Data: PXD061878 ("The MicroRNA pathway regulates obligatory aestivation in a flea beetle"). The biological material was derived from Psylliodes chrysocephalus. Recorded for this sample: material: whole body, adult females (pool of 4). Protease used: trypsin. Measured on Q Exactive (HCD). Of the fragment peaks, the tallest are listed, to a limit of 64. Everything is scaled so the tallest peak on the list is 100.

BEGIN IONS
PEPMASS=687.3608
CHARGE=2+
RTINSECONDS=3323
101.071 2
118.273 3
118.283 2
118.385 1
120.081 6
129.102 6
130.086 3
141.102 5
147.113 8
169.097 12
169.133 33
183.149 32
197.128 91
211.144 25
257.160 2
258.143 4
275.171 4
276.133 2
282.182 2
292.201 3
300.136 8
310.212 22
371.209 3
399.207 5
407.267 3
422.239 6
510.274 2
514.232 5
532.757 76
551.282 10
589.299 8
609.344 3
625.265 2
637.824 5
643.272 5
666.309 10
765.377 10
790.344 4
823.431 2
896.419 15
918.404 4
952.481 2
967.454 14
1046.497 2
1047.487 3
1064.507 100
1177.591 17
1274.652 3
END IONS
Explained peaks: imm. Q = 101.07 | imm. F = 120.08 | y1-H2O = 129.10 | y1-NH3 = 130.09 | int(PA-CO) = 141.10 | y1 = 147.11 | int(PA) = 169.10 | a2 = 169.13 | int(PL-CO) = 183.15 | b2 = 197.13 | int(PL) = 211.14 | y2-H2O = 257.16 | y2-NH3 = 258.14 | y2 = 275.17 | int(FQ) = 276.13 | int(LPA) = 282.18 | b3-H2O = 292.20 | int(PAM) = 300.14 | b3 = 310.21 | int(PAMV) = 399.21 | b4 = 407.27 | y3 = 422.24 | int(PLPAM) = 510.27 | int(PAMVD) = 514.23 | y9^2 = 532.76 | y4 = 551.28 | y10^2 = 589.30 | b6 = 609.34 | y11^2 = 637.82 | int(PAMVDE) = 643.27 | y5 = 666.31 | y6 = 765.38 | b8 = 823.43 | y7 = 896.42 | b9 = 952.48 | y8 = 967.45 | y9-H2O = 1046.50 | y9-NH3 = 1047.49 | y9 = 1064.51 | y10 = 1177.59 | y11 = 1274.65
Match: VPLPAMVDEFQK, near certain, 99%
Mods: none | Chemical formula: C63H100N14O18S | Intensity explained: 97% | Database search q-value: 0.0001 | Protein: ATP synthase subunit d, mitochondrial (PSYICH_LOCUS6147, A0A9P0CL57) | Taxon: Psylliodes chrysocephalus | Order not fixed by the main ion series: none